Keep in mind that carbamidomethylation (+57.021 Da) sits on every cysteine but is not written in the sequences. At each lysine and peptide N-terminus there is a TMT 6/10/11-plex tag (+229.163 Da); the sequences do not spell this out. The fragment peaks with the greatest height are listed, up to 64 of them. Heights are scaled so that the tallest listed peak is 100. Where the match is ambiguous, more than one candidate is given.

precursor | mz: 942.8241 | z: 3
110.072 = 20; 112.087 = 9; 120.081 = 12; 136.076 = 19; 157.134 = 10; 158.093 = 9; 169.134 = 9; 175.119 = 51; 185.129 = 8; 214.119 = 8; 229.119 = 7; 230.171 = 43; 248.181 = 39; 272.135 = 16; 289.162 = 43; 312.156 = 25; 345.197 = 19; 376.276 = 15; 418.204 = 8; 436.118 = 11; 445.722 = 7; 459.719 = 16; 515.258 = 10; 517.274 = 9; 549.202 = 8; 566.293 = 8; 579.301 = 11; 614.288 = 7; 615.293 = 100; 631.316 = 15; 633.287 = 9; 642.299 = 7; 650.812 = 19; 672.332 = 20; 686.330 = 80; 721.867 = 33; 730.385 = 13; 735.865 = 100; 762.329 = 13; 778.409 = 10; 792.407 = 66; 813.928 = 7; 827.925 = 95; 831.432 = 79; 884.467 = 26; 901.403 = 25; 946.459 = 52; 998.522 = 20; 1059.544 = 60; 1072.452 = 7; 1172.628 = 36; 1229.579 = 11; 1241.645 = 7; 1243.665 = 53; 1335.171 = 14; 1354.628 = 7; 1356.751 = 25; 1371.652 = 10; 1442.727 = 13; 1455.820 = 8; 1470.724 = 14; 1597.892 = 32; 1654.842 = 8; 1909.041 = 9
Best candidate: DCQERPVDAAVIAIIDTVNVENR
Conf.: firm, 99%
Elemental formula: C116[13C]4H201N34[15N]O41S; Calculated monoisotopic mass: 2825.4544 Da; Precursor error: -1.4 ppm; Bond coverage: 19 of 22; Neutral mass: 2825.450 Da
Fragment annotation:
112.087	immonium R-NH3
157.134	internal-IA-CO
158.093	y1-NH3
175.119	y1
185.129	internal-IA
214.119	internal-VN
229.119	internal-ID
230.171	whole tag
272.135	y2-NH3
289.162	y2
312.156	internal-PVD
345.197	b1
418.204	y3
459.719	b5++
517.274	y4
614.288	y5-NH3
615.293	b8++
631.316	y5
633.287	b3
642.299	b9-NH3++
650.812	b9++
686.330	b10++
730.385	y6
735.865	b11++
762.329	b4
792.407	b12++
827.925	b13++
831.432	y7
884.467	b14++
901.403	b5-NH3
946.459	y8
998.522	b16++
1059.544	y9
1172.628	y10
1229.579	b8
1241.645	y22++
1243.665	y11
1354.628	b10-NH3
1356.751	y12
1371.652	b10
1442.727	a11
1455.820	y13
1470.724	b11
1597.892	y15
1654.842	b13
1909.041	y18

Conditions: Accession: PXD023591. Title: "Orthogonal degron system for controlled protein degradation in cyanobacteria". The sample under study is from Synechococcus elongatus PCC 7942 = FACHB-805. Acetone precipitation, TFE-assisted reduction/alkylation, trypsin/LysC digestion, C18 StageTip cleanup, TMT labelling and pooling; nanoLC C18 125-min gradient on Q Exactive HF-X, top-15 HCD DDA. The enzyme used for digestion was trypsin.